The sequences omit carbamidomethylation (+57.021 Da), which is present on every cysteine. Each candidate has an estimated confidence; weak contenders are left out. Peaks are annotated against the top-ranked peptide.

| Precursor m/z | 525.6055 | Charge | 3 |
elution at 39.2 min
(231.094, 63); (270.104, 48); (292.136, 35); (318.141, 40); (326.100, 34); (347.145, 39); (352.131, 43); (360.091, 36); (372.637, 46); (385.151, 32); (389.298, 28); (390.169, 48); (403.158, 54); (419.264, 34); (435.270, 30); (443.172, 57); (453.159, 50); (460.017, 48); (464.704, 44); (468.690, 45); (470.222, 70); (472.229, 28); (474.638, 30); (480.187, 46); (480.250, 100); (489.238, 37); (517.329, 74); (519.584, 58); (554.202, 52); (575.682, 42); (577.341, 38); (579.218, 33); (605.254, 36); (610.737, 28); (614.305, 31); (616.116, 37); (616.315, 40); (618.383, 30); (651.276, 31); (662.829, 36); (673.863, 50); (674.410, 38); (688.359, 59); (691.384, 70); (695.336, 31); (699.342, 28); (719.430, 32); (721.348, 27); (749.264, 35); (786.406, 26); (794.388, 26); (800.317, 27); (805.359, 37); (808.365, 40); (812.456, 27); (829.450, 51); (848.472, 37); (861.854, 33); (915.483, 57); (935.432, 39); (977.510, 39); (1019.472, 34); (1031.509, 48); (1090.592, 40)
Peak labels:
y4 517.329
y5 +T 618.383
y6 +T 719.430
y7 +E 848.472
y8 +E 977.510
y9 +L 1090.592
y8-H2O(2+) 480.250
Candidates, best first:
1. NPLCLEETTEIKK	highly likely
Chemical formula: C67H115N17O24S
Error: -4.7 ppm
Intensity explained: 13%
Cleavages seen: 6 of 12
Measured neutral mass: 1573.795 Da

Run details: The protease used was trypsin. The peptides were measured on timsTOF Pro.